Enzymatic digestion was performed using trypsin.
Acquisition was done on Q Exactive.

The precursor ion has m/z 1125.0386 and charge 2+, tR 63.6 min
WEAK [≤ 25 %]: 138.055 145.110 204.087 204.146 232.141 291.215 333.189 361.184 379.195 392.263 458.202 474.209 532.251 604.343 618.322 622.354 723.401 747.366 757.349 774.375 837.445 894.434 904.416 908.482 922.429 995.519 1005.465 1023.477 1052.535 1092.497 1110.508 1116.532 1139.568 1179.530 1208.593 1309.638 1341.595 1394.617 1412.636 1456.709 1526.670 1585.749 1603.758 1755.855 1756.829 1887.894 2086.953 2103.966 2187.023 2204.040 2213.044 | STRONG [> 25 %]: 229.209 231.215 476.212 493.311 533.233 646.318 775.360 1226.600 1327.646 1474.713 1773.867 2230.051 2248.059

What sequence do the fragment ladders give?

Charge 2+ and m/z 1125.0386 put the neutral mass of the precursor at 2248.063 Da.

From a start of water plus a proton (19.018), the y ions read from the C-terminal end:
y1 291.215: +272.197 = K(+144.10)
y2 392.263: +101.048 = T
y3 493.311: +101.048 = T
y4 622.354: +129.043 = E
y5 723.401: +101.047 = T
y6 837.445: +114.044 = N
y7 908.482: +71.037 = A
y8 995.519: +87.037 = S
y9 1052.535: +57.016 = G
y10 1139.568: +87.033 = S
y11 1226.600: +87.032 = S
y12 1327.646: +101.046 = T
y13 1474.713: +147.067 = F
y14 1603.758: +129.045 = E
y16 1773.867: +170.109 = a gap (could be A + V, or G + L/I, in either order)
Subtract the last y ion from the whole peptide (MH+): 475.20 = a gap (residues unknown)

b series from the N-terminal end, starting value H+ (1.007):
b1 232.141: +231.134 = S with the terminal +144.10
b2 361.184: +129.043 = E
b3 476.212: +115.028 = a mass that would fit D
b4 533.233: +57.021 = G
b5 646.318: +113.085 = L/I
b6 775.360: +129.042 = E
b7 922.429: +147.069 = F
b8 1023.477: +101.048 = T
b9 1110.508: +87.031 = S
b ion 1341.595: +231.087 = a gap (residues unknown)
b ion 1412.636: +71.041 = A
b ion 1526.670: +114.034 = N

That gives [+144.1021]-SE[115.028]GLEFTSSGSANTETTK[+144.1021]; these steps do not settle the rest. Leu and Ile weigh the same, so both are written L.

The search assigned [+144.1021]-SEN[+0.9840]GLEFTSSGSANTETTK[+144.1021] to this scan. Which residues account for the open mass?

The gap of 115.028 is N[+0.9840], calculated 115.027.
Whole peptide: calculated 2248.059 Da, measured 2248.063.

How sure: secure
Labelled peaks: intact tag 145.110 | a1 204.146 | b1 232.141 | y1 291.215 | a2 333.189 | b2 361.184 | y2 392.263 | b3-H2O 458.202 | b3 476.212 | y3 493.311 | b4 533.233 | y4-H2O 604.343 | a5 618.322 | y4 622.354 | b5 646.318 | y5 723.401 | a6 747.366 | b6-H2O 757.349 | b6 775.360 | y6 837.445 | a7 894.434 | b7-H2O 904.416 | y7 908.482 | b7 922.429 | y8 995.519 | b8-H2O 1005.465 | b8 1023.477 | y9 1052.535 | b9-H2O 1092.497 | b9 1110.508 | prec-NH3++ 1116.532 | y10 1139.568 | b10-H2O 1179.530 | y11-H2O 1208.593 | y11 1226.600 | y12-H2O 1309.638 | y12 1327.646 | b12 1341.595 | b13-H2O 1394.617 | b13 1412.636 | y13-H2O 1456.709 | y13 1474.713 | b14 1526.670 | y14-H2O 1585.749 | y14 1603.758 | y16-H2O 1755.855 | y16-NH3 1756.829 | y16 1773.867